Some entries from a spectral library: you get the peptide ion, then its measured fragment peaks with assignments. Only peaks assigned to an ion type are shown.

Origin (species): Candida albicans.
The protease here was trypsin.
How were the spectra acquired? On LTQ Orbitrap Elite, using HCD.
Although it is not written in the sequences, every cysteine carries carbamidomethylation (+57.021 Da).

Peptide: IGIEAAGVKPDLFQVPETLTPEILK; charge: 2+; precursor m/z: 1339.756
1) 120.081 15 imm F
2) 129.103 36 y1-18
3) 147.114 19 y1
4) 171.114 16 b2
5) 199.109 21 int. TP
6) 227.104 66 int. PE
7) 260.198 18 y2
8) 326.175 14 int. PDL
9) 328.151 24 int. PET
10) 340.188 35 int. PEI
11) 371.195 15 int. GIEA
12) 373.282 21 y3
13) 413.241 22 b4
14) 441.239 17 int. PETL
15) 542.288 28 int. PETLT
16) 599.383 100 y5
17) 612.339 18 b7
18) 683.416 16 a8
19) 700.427 23 y6
20) 711.407 35 b8
21) 839.505 17 b9
22) 1140.659 97 y10
23) 1239.726 17 y11
24) 1538.877 60 b15
25) 1840.020 58 y16
Confidence: almost certain